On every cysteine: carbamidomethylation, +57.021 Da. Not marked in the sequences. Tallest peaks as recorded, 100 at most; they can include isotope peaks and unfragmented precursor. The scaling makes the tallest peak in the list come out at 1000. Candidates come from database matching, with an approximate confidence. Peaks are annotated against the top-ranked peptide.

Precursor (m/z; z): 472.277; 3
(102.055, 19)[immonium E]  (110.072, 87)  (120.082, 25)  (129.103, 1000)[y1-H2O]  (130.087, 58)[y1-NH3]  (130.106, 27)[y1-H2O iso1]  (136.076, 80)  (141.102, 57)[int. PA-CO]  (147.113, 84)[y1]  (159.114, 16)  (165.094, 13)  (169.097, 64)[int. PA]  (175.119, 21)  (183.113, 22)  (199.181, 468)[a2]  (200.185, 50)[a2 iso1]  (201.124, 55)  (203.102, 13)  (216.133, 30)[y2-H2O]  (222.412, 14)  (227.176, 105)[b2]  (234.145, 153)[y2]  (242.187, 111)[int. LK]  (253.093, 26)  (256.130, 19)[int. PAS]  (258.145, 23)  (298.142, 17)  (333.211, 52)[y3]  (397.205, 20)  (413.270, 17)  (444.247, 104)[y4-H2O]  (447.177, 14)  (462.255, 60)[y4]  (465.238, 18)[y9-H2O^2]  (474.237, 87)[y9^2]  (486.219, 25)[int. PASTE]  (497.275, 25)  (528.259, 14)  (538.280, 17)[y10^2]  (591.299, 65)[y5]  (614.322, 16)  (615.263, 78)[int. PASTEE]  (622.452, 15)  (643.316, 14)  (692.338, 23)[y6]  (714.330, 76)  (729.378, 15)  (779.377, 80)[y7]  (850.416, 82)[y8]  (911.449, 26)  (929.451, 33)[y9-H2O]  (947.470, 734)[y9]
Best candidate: LLLKPASTEEVSK
Estimated confidence: very strong, 99%
PTMs: none
Chemical formula: C63H111N15O21
Calculated monoisotopic mass: 1413.8079 Da
Share of listed intensity explained: 85%
Backbone bonds with an ion: 11 of 12
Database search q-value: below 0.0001
Precursor neutral mass: 1413.809 Da

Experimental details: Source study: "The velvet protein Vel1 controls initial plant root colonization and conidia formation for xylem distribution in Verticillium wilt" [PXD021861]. Sample from Verticillium dahliae JR2. Experimental condition: strain: JR2; material: mycelium; medium: potato dextrose medium; time: 72 h growth; extract: GFP-Trap affinity pull-down. The digesting enzyme was trypsin. The instrument in this experiment was Q Exactive HF. Processing: isotope clusters collapsed and converted to charge 1; other peaks left as measured.